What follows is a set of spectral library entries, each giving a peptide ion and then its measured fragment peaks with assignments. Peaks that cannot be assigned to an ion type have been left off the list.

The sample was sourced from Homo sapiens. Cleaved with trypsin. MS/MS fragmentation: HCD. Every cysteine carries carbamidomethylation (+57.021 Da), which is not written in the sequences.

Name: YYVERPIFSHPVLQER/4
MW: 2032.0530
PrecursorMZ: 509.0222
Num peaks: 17
110.072 11 imm H
136.076 78 imm Y
169.133 3 PV-CO internal
175.118 4 y1
197.128 1 PV internal
299.139 55 a2
327.134 15 b2
371.217 23 y6²⁺
432.220 2 y3
493.610 2 y12³⁺
536.627 14 y13³⁺
545.304 12 y4
569.650 100 y14³⁺
624.005 53 y15³⁺
644.372 5 y5
661.862 3 y11²⁺
741.426 23 y6
Certainty: confident, 99%